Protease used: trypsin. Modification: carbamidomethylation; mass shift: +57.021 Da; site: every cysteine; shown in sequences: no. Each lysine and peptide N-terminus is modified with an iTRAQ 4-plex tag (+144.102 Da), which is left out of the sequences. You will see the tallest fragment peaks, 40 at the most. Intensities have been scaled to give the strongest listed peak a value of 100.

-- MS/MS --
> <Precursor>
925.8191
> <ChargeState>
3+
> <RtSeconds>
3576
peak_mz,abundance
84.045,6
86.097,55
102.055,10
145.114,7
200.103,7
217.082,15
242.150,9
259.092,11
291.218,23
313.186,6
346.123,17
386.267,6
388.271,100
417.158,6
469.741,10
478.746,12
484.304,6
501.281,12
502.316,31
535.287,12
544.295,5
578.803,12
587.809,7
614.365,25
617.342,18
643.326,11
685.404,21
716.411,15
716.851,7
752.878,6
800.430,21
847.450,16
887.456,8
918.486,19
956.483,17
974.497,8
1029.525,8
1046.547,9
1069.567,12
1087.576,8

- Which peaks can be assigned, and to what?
  84.05 immonium E-H2O; 86.10 immonium L/I; 102.06 immonium E; 200.10 int(QA); 217.08 int(SE); 242.15 int(IQ); 259.09 int(EE); 291.22 y1; 313.19 int(IQA); 346.12 int(SEE); 388.27 y2; 484.30 y3-H2O; 501.28 b3; 502.32 y3; 614.37 b4; 617.34 y4; 685.40 b5; 716.41 y5; 800.43 b6; 847.45 y6; 887.46 b7; 918.49 y7; 956.48 b8-H2O; 974.50 b8; 1029.53 y8-NH3; 1046.55 y8; 1069.57 b9-H2O; 1087.58 b9

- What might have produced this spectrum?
  #1 ELNLADSSLSEEALIQAMVDNPK - 99%